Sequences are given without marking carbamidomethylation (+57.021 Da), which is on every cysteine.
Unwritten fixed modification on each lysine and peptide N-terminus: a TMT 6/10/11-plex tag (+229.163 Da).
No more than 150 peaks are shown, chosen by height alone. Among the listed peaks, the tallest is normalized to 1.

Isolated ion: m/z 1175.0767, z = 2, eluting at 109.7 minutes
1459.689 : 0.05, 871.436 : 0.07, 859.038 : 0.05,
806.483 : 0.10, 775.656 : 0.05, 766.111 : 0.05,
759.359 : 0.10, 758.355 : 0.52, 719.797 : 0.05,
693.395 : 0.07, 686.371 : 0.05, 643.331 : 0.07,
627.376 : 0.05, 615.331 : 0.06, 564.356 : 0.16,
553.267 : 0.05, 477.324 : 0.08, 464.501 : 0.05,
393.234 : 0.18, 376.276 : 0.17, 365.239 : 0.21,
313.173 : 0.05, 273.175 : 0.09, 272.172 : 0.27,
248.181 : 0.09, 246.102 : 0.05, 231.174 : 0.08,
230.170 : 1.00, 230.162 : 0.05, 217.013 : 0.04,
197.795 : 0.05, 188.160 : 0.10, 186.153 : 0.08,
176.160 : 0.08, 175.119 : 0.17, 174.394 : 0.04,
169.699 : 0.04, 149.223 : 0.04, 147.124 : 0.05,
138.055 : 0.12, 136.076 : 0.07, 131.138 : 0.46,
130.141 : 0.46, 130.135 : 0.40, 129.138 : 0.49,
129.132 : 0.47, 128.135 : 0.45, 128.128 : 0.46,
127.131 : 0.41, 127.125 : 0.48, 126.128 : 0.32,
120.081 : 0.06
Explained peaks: y1 +K (376.28) | y2 +T (477.32) | y3 +S (564.36) | y4 +E (693.40) | y5 +I (806.48) | b1 +Y (393.23) | b3 +YS (643.33) | b4 +D (758.36) | b5 +L (871.44) | a1 (365.24) | a3 (615.33) | immonium F (120.08) | immonium Y (136.08) | tag ion (230.17) | reporter (126.13) | reporter (127.13) | reporter (127.13) | reporter (128.13) | reporter (128.14) | reporter (129.13) | reporter (129.14) | reporter (130.14) | reporter (130.14) | reporter (131.14) | tag ion M+1 (231.17) | b4 M+1 (759.36)
Peptide call: YYSDLFSYCDIESTK 99%
Molecular formula: C101[13C]8H159N19[15N]2O34S | Monoisotopic mass: 2348.1288 Da | Precursor error: +4.3 ppm | Share of listed intensity explained: 80% | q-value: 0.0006 | Source protein: RalBP1-associated Eps domain-containing protein 1 (Reps1, O54916) | Organism: Mus musculus | Neutral mass: 2348.139 Da

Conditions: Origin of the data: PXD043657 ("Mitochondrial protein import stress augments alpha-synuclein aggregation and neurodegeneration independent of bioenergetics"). This one is from Mus musculus. Conditions of this sample: material: spinal cord, Triton X-100 insoluble fraction; extract: 0.5% Triton X-100 insoluble fraction. The digestion used trypsin. The spectra were recorded on Orbitrap Fusion Lumos.